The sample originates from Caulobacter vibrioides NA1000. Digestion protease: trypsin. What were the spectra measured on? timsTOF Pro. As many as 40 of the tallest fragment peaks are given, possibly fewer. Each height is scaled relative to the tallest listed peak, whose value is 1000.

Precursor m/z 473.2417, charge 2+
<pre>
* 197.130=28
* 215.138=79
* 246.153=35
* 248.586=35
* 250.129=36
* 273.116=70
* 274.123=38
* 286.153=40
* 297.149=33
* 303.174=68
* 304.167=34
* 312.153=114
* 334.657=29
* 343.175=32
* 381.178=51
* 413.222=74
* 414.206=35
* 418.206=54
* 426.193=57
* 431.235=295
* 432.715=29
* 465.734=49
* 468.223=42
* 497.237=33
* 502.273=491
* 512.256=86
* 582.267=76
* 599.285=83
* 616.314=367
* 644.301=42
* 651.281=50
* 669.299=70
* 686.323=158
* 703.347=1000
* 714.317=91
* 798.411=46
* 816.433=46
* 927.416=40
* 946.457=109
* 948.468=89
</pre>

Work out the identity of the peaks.
703.347 y6
502.273 y4
616.314 y5
431.235 y3
686.323 y6-NH3
312.153 b3-H2O
599.285 y5-NH3
215.138 a2
413.222 y3-H2O
303.174 y2
816.433 y7
286.153 y2-NH3
414.206 y3-NH3
497.237 b5-H2O
343.175 y6-H2O 2+

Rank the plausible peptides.
ELSNAQQR [99%]

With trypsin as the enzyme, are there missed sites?
Missed cleavages: none.